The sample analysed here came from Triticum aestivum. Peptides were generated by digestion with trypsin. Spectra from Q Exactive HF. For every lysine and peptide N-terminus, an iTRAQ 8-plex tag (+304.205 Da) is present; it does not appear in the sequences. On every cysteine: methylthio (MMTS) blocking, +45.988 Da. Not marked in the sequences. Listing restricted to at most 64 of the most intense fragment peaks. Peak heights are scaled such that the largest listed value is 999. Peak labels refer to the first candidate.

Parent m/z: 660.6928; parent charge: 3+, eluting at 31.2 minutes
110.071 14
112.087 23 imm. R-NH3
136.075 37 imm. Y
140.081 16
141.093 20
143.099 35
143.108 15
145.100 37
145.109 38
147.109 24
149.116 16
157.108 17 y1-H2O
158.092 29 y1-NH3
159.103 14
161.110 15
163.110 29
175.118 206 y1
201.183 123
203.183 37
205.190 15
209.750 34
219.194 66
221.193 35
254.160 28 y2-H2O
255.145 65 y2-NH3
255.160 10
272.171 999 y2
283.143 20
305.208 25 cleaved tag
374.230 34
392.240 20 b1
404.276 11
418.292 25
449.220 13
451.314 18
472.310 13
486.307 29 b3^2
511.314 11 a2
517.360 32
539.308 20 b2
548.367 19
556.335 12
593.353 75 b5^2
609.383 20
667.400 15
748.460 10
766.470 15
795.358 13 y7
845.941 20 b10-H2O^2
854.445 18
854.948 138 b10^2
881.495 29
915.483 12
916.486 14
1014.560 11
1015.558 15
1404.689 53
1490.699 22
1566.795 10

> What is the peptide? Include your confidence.
* SFKVDGTSYDPR (98%)

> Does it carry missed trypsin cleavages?
Missed sites: 1, after K3.

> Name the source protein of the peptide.
P-type Ca(2+) transporter (CFC21_005226, A0A9R1IP72), residues 408 to 419 (shared; other genes: 2).

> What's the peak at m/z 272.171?
The peak at m/z 272.171 is assigned to y2, which represents the last 2 residues (PR), charge 1+.

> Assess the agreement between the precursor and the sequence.
Using the theoretical m/z of 660.6931, one obtains an error of -0.4 ppm.